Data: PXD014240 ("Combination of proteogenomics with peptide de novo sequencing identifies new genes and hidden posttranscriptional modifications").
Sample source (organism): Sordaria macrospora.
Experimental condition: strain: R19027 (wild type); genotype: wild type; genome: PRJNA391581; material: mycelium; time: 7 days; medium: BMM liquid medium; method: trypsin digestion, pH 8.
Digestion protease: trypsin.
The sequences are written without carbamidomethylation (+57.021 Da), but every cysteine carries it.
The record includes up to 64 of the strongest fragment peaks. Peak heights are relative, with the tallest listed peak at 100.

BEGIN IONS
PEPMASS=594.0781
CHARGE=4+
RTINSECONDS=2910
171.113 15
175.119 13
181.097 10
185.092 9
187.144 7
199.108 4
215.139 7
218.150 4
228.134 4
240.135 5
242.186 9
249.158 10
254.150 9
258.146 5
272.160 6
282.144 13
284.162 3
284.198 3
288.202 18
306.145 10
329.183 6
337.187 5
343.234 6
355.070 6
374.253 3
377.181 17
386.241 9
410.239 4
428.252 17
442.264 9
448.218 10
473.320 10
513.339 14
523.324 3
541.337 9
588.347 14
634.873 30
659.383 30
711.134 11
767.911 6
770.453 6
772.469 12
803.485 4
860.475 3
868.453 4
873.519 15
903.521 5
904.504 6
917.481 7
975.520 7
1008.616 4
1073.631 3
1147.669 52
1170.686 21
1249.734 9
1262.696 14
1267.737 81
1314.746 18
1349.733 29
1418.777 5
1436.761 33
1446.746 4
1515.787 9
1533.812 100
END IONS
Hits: {"VAITGVPTTPSSN(deam)GAVPLRHELR": "95%"}
Monoisotopic mass: 2372.2812 Da | Precursor mass error: +0.9 ppm | Share of listed intensity explained: 43% | Cleavages seen: 12 of 22 | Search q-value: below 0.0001 | Protein match: tyrosinase (SMACR_01459, A0A8S8ZTB1) | Residues: 80-102 | Species: Sordaria macrospora | Stretches of unproven order: V1-A2, T4-G5, G14-E21
Labelled peaks: 171.113: b2; 175.119: y1; 228.134: internal-GAV; 240.135: internal-TGV-18; 254.150: internal-GVP; 258.146: internal-TGV; 272.160: internal-ITG; 284.198: b3; 288.202: y2; 442.264: b5; 513.339: a6; 523.324: b6-18; 541.337: b6; 868.453: y16^2; 903.521: y7-17; 1073.631: y9-17; 1147.669: y10; 1262.696: y11; 1349.733: y12; 1436.761: y13; 1515.787: y14-18; 1533.812: y14